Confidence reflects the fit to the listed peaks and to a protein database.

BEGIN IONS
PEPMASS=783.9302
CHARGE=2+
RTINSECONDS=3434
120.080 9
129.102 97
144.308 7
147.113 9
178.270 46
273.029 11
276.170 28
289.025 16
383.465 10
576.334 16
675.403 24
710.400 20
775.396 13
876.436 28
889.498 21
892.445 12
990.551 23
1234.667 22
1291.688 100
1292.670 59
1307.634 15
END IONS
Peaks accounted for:
mz,ion
120.08,Imm-F
129.10,y1-H2O
147.11,y1
276.17,b2
576.33,y5
675.40,y6
710.40,y13 2+
889.50,y8
990.55,y9
1234.67,y11
1291.69,y12
Possible peptides:
#1 FKGPFTDVVTTNLK [confident]
Modified residues: none
Mass error: +0.3 ppm
Intensity explained: 63%
Protein match: Vesicle-associated membrane protein-associated protein A (Vapa, Q9WV55)
Position in protein: 25-38
Order taken from the database: P4-F5, D7-V8, T10-L13

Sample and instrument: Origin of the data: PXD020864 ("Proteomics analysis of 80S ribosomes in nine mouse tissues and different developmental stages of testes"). Source organism: Mus musculus. Sample details: material: testis; time: adult; extract: 80S ribosome (monosome) proteins. For digestion, trypsin was used. Spectra from Orbitrap Fusion Lumos, fragmentation method HCD.